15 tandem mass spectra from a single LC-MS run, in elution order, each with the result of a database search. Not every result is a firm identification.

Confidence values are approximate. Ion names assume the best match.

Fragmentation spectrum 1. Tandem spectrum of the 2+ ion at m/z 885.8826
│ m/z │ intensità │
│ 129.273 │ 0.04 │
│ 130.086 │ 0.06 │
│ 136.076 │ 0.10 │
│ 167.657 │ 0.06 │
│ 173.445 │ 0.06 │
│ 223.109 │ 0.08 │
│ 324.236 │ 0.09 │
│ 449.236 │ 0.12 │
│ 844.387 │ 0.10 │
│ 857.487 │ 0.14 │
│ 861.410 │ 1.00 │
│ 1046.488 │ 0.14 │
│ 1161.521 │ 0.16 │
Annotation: y(1)-NH3 130.086 | imm. Y 136.076 | a(2) 223.109 | y(4) 449.236 | y(7)-NH3 844.387 | y(7) 861.410 | y(9) 1046.488 | y(10) 1161.521
Peptide call: YSETEDGQPWENTSK
Confidence: highly likely, 90%

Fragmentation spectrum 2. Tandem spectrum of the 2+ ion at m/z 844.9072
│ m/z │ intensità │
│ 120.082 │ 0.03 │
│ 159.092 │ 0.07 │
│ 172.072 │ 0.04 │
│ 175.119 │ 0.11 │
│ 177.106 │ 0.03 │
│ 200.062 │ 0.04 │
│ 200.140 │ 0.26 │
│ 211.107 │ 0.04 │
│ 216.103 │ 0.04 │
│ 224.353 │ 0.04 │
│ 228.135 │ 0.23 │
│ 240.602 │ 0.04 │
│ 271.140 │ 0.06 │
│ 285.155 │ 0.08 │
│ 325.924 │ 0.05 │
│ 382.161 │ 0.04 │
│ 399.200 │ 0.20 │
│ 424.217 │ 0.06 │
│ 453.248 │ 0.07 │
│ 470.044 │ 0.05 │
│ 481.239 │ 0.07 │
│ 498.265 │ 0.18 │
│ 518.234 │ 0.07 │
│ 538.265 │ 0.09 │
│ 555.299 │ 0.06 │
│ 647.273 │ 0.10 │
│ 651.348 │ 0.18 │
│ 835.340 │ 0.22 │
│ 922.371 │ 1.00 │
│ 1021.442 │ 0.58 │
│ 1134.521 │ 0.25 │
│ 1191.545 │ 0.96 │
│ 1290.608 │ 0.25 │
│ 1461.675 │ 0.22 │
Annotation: int GN 172.072 | y(1) 175.119 | a(2) 200.140 | b(2)-NH3 211.107 | b(2) 228.135 | int GNV 271.140 | b(3) 285.155 | b(4) 399.200 | b(5)-NH3 481.239 | b(5) 498.265 | y(4) 518.234 | b(6)-NH3 538.265 | b(6) 555.299 | y(5) 647.273 | b(7)-NH3 651.348 | y(7) 835.340 | y(8) 922.371 | y(9) 1021.442 | y(10) 1134.521 | y(11) 1191.545 | y(12) 1290.608 | y(14) 1461.675
Peptide call: NLGNVGLVSGMENNDR
Confidence: almost certain, 99%

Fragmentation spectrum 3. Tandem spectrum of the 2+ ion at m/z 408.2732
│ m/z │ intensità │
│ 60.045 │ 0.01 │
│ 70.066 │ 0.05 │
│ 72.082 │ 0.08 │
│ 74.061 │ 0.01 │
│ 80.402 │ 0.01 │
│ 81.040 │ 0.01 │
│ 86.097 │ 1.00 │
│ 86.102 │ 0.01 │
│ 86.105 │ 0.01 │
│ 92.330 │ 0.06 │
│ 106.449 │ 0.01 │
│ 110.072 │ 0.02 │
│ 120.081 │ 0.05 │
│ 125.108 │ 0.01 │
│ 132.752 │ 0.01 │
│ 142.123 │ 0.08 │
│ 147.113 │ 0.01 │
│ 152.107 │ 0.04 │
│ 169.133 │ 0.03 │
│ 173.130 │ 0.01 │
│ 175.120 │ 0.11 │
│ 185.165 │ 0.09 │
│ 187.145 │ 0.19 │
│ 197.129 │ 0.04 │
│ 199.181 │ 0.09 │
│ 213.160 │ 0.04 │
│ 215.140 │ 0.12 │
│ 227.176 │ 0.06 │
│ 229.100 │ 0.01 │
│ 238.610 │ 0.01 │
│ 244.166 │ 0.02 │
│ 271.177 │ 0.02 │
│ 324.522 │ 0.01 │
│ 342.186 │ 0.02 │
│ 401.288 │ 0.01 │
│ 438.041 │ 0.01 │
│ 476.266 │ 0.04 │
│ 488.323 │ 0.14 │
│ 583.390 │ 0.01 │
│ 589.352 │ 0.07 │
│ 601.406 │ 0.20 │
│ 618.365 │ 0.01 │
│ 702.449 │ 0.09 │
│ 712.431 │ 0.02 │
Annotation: imm. S 60.045 | imm. T 74.061 | imm. L/I 86.097 | y(1) 175.120 | a(2) 187.145 | b(2)-H2O 197.129 | int LL-CO 199.181 | b(2) 215.140 | int LL 227.176 | y(2)-NH3 271.177 | y(3) 401.288 | y(4) 488.323 | y(5)-H2O 583.390 | y(5) 601.406 | y(6) 702.449
Peptide call: LTLSLLR
Confidence: highly likely, 90%

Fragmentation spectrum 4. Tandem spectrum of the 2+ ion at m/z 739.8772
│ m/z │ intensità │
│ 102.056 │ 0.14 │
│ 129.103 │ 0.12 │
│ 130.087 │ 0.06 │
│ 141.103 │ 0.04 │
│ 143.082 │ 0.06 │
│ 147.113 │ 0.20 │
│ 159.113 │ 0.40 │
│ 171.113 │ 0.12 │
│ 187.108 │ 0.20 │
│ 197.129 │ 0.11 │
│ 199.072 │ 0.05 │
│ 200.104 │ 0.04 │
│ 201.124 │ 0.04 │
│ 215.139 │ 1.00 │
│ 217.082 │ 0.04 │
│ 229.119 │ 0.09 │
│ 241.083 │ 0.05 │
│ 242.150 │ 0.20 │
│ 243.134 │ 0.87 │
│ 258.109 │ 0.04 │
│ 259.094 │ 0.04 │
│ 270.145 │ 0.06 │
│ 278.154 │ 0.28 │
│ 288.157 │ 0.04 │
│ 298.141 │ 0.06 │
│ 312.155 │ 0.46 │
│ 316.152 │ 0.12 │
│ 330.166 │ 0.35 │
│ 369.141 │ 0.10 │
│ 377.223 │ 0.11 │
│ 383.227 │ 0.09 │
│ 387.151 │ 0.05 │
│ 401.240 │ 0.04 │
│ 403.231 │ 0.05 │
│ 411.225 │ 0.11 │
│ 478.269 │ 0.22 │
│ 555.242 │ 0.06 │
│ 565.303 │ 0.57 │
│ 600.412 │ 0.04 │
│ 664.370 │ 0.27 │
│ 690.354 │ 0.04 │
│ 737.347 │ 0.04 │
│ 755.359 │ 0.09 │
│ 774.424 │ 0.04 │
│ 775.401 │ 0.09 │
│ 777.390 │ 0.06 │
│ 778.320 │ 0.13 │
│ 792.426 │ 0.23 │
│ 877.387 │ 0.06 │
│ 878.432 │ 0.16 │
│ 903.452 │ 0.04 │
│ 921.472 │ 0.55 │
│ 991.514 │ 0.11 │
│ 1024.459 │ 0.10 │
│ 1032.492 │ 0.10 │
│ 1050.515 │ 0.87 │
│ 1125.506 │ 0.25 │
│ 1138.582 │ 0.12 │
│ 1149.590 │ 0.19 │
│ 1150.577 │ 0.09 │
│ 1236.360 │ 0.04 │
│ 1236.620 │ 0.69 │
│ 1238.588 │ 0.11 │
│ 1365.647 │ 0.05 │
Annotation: imm. E 102.056 | y(1)-H2O 129.103 | y(1)-NH3 130.087 | y(1) 147.113 | int SV-CO 159.113 | int SV 187.108 | int ES-H2O 199.072 | int TV 201.124 | a(2) 215.139 | int ES 217.082 | int VE 229.119 | int EE-H2O 241.083 | b(2) 243.134 | int EQ 258.109 | int EE 259.094 | int VST-H2O 270.145 | y(2) 278.154 | int VST 288.157 | int ESV-H2O 298.141 | b(3)-H2O 312.155 | int ESV 316.152 | b(3) 330.166 | int EEQ-H2O 369.141 | y(3) 377.223 | int EEQ 387.151 | b(4)-H2O 411.225 | y(4) 478.269 | y(5) 565.303 | y(6) 664.370 | y(7)-H2O 774.424 | y(7)-NH3 775.401 | y(7) 792.426 | y(8)-H2O 903.452 | y(8) 921.472 | y(9)-H2O 1032.492 | y(9) 1050.515 | y(10) 1149.590 | y(11) 1236.620 | y(12) 1365.647
Peptide call: LESVEEQVSTVMK
Confidence: almost certain, 99%
Probable second peptide in the scan: GLAITFVSDENDAK, charge 2, m/z 740.37; its peaks: b(2) 171.113 | b(3) 242.150 | y(7) 778.320 | y(8) 877.387 | y(9) 1024.459 | y(10) 1125.506 | y(11) 1238.588

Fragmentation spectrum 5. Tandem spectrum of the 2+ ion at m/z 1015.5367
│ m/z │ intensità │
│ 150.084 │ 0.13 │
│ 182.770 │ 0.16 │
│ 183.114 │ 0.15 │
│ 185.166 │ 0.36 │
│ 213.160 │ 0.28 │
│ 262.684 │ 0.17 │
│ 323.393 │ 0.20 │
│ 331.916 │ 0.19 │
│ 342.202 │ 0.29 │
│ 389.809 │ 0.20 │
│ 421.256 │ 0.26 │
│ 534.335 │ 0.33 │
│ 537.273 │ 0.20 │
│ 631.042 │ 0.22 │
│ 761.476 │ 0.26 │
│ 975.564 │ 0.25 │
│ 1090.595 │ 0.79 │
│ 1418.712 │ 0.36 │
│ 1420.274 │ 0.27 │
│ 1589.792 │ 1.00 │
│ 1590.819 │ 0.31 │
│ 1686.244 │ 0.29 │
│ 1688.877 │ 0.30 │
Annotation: a(2) 185.166 | b(2) 213.160 | b(3) 342.202 | y(3) 421.256 | y(4) 534.335 | y(6) 761.476 | y(8) 975.564 | y(9) 1090.595 | y(12) 1418.712 | y(14) 1589.792 | y(15) 1688.877
Peptide call: VIEVGNNDVDDVNIIVFR
Confidence: almost certain, 99%

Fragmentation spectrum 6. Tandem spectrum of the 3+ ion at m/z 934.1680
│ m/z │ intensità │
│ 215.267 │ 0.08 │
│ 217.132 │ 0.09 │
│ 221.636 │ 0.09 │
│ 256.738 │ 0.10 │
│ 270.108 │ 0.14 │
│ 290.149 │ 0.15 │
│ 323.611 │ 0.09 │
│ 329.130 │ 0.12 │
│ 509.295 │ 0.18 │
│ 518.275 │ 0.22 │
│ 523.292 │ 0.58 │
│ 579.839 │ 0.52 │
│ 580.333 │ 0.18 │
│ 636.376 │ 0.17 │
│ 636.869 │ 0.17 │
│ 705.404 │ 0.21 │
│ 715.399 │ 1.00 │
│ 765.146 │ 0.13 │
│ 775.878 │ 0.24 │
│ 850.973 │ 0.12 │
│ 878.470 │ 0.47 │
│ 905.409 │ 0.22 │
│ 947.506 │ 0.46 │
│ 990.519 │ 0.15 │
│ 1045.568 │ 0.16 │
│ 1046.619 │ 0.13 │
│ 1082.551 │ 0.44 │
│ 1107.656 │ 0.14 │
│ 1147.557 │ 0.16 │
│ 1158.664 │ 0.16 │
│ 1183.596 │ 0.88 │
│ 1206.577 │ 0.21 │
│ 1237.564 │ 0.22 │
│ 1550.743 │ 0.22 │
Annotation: int PGD 270.108 | b(9) 2+ 523.292 | b(10) 2+ 579.839 | b(11) 2+ 636.376 | y(7) 715.399 | y(8) 878.470 | b(9) 1045.568 | y(10) 1082.551 | b(10) 1158.664 | y(11) 1183.596
Peptide call: TPLLQQHNLLLC(+57.02)SVTGFYPGDISVK
Confidence: highly likely, 90%

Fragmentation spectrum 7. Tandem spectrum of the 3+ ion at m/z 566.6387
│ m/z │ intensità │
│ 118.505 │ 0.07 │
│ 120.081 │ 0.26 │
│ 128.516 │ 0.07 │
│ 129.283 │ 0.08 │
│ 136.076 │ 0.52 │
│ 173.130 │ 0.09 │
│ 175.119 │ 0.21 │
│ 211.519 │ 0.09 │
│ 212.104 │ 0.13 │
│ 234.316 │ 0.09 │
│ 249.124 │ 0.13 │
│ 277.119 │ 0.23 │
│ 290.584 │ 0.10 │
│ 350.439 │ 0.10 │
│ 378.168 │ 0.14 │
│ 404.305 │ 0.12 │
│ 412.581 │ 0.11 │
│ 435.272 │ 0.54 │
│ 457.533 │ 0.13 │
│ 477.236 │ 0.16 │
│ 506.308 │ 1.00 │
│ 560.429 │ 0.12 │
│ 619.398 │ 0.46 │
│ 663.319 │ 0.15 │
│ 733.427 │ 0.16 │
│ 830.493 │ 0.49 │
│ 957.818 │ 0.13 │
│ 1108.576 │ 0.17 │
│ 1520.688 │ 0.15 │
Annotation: imm. F 120.081 | imm. Y 136.076 | a(2) 173.130 | y(1) 175.119 | int PN 212.104 | int TF 249.124 | int FE 277.119 | int TFE 378.168 | y(3) 435.272 | b(4) 477.236 | y(4) 506.308 | y(5) 619.398 | y(6) 733.427 | y(7) 830.493 | y(9) 1108.576
Peptide call: VTFEIYDPNLAFLR
Confidence: almost certain, 99%

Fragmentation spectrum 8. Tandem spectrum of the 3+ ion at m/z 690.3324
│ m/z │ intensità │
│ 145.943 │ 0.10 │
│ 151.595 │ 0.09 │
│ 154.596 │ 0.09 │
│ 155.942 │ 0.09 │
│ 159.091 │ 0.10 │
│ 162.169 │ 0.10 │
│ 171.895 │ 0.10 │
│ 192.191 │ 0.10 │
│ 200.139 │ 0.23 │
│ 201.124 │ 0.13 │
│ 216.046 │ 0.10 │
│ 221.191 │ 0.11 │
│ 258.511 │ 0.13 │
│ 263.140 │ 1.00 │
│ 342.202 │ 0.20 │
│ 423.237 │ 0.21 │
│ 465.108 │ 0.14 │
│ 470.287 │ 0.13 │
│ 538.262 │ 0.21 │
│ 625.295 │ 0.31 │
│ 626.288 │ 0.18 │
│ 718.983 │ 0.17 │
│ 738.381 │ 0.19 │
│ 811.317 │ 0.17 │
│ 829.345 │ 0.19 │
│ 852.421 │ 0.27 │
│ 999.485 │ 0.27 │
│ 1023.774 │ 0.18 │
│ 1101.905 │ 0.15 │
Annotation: imm. W 159.091 | a(2) 201.124 | y(3) 423.237 | y(4) 538.262 | y(5) 625.295 | y(6) 738.381 | b(7) 829.345 | y(7) 852.421 | y(8) 999.485
Peptide call: LDDGWNQIQFNLSDFTR
Confidence: highly likely, 90%

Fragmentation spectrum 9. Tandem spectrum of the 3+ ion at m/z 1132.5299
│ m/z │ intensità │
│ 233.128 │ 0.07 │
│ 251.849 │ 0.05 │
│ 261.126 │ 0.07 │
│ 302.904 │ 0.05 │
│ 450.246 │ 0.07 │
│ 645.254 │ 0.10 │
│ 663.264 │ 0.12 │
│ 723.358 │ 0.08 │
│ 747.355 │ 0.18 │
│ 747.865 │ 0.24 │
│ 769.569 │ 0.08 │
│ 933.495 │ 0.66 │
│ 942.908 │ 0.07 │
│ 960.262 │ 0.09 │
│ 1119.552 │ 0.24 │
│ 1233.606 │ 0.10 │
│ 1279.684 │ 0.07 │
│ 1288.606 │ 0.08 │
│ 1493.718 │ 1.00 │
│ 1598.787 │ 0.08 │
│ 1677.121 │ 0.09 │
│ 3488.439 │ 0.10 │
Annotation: y(3) 450.246 | b(6)-H2O 645.254 | b(6) 663.264 | y(5) 723.358 | y(12) 2+ 747.355 | y(7) 933.495 | y(9) 1119.552 | y(10) 1233.606 | y(12) 1493.718
Peptide call: DTMSDLPEIQNGASNSEIPYNGEPLSWFQR
Confidence: about even, 60%

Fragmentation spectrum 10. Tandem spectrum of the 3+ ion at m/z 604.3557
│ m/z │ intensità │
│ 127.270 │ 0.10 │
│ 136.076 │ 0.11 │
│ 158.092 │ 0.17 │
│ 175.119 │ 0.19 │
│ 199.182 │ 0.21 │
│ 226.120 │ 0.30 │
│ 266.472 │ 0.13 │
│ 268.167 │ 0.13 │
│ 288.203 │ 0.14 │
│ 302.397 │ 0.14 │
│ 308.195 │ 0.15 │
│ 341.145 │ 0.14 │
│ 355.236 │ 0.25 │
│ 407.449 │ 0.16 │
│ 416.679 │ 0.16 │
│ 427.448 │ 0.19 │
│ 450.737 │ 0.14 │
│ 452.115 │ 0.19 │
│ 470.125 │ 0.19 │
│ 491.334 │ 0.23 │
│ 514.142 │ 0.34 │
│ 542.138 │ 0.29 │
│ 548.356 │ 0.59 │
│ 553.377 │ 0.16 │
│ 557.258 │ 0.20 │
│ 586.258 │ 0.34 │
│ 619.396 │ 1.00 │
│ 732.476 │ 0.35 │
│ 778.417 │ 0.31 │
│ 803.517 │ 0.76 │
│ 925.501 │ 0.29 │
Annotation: y(1)-NH3 158.092 | y(1) 175.119 | a(2) 199.182 | int PQ 226.120 | y(2) 288.203 | int DPQ 341.145 | b(3) 355.236 | y(4) 548.356 | b(5) 553.377 | y(5) 619.396 | y(6) 732.476 | y(7) 803.517
Peptide call: LLQVVDDPQALAIFLR
Confidence: almost certain, 99%

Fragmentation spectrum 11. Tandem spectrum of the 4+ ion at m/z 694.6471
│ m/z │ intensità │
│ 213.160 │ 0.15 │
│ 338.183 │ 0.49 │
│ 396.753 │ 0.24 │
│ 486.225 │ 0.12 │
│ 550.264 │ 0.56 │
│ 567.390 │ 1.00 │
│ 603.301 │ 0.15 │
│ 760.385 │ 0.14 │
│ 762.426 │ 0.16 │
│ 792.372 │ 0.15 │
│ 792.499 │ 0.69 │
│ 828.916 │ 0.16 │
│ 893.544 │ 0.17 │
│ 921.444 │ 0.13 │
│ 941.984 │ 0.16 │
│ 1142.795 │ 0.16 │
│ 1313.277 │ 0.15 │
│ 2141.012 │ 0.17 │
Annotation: b(2) 213.160 | y(7) 2+ 396.753 | y(5) 567.390 | y(7) 792.499 | y(8) 893.544
Peptide call: VLVDSLVDDDRTLQSLLTPQPPLLK
Confidence: about even, 60%

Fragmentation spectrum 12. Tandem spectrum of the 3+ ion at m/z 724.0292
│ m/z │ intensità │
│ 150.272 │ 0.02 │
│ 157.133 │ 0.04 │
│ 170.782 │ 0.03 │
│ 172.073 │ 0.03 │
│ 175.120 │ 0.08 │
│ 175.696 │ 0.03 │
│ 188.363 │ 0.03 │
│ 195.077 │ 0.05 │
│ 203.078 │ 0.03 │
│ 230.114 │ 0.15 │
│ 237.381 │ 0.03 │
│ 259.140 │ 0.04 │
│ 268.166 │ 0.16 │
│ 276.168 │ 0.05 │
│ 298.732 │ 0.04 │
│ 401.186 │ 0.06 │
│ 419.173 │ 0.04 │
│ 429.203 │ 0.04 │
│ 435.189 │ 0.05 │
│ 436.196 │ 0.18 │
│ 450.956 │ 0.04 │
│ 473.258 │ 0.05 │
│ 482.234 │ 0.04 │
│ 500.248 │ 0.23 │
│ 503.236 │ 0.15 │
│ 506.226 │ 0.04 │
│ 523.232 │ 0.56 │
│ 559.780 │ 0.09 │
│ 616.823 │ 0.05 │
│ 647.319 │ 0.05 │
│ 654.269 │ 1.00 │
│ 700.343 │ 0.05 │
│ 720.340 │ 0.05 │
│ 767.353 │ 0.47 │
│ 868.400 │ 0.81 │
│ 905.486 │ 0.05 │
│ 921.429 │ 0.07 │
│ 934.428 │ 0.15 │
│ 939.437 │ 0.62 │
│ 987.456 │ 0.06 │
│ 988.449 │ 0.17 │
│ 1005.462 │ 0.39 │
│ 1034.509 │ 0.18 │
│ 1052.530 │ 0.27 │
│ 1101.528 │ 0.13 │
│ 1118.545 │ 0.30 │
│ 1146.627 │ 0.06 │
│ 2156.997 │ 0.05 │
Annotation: int GN 172.073 | y(1) 175.120 | b(2) 230.114 | a(3) 259.140 | y(2) 276.168 | y(3)-NH3 419.173 | int FATD 435.189 | y(3) 436.196 | b(5)-H2O 482.234 | b(5) 500.248 | y(4) 523.232 | b(6) 647.319 | y(5) 654.269 | b(7)-H2O 700.343 | y(6) 767.353 | y(7) 868.400 | y(8)-H2O 921.429 | b(9) 934.428 | y(8) 939.437 | b(10)-H2O 987.456 | b(10)-NH3 988.449 | b(10) 1005.462 | y(9)-H2O 1034.509 | y(9) 1052.530 | b(11)-NH3 1101.528 | b(11) 1118.545
Peptide call: TQGNVFATDAILATLMSC(+57.02)TR
Confidence: almost certain, 99%

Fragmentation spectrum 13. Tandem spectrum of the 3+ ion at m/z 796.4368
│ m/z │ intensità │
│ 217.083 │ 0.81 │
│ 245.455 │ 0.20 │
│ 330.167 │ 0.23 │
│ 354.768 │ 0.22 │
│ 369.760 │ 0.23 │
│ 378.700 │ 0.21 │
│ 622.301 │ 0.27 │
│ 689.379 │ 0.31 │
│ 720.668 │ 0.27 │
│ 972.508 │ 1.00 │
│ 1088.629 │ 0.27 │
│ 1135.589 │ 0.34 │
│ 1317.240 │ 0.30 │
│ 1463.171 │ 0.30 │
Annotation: b(2) 217.083 | b(3) 330.167 | y(7) 689.379 | y(9) 972.508 | y(10) 1135.589
Peptide call: SELLSPLLTLGQYPWAASLAEK
Confidence: about even, 60%

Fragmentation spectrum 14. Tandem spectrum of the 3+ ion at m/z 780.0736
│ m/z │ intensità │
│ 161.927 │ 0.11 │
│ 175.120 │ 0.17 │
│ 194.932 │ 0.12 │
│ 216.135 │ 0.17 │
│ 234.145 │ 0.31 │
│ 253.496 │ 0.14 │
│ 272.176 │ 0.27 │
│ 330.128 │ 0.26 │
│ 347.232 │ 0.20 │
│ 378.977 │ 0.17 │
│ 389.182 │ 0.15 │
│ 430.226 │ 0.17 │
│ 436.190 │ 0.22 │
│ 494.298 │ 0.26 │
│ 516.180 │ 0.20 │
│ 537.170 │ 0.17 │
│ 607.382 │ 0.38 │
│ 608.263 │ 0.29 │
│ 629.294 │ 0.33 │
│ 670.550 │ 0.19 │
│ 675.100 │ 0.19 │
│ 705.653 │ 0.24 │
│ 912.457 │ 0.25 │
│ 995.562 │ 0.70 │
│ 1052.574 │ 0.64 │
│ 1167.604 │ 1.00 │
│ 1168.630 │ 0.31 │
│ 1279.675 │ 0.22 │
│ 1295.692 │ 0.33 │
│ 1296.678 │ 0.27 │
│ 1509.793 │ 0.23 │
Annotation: y(2)-H2O 216.135 | y(2) 234.145 | a(2) 272.176 | int DDV 330.128 | y(3) 347.232 | int PYQ 389.182 | y(4) 494.298 | y(5) 607.382 | b(5) 629.294 | y(8) 995.562 | y(9) 1052.574 | y(10) 1167.604
Peptide call: LWDDVLTSLQDGPYQIFLSK
Confidence: highly likely, 90%

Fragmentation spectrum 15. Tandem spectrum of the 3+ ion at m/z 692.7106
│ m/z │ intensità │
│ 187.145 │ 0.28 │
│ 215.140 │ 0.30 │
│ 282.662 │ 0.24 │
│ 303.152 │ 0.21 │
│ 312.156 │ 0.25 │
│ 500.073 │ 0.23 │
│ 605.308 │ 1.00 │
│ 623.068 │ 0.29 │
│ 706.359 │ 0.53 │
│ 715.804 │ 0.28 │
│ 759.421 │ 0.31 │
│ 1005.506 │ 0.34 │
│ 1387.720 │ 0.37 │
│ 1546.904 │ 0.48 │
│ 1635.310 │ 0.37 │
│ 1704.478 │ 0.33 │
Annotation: a(2) 187.145 | b(2) 215.140 | y(5) 2+ 303.152 | int PVD 312.156 | y(5) 605.308 | y(6) 706.359 | y(9) 1005.506
Peptide call: LTPVDYLLGVADLTGELMR
Confidence: about even, 60%

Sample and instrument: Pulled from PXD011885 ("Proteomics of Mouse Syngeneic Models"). Organism of origin: Mus musculus. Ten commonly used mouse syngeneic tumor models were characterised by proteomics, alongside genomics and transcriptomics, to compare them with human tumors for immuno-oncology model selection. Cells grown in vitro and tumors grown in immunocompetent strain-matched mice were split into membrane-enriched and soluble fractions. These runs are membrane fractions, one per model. Conditions of this sample: strain: A20; tumor type: B cell lymphoma; extract: membrane-enriched fraction. Enzymatic digestion was performed using trypsin. MS instrument: Q Exactive | fragmentation: HCD.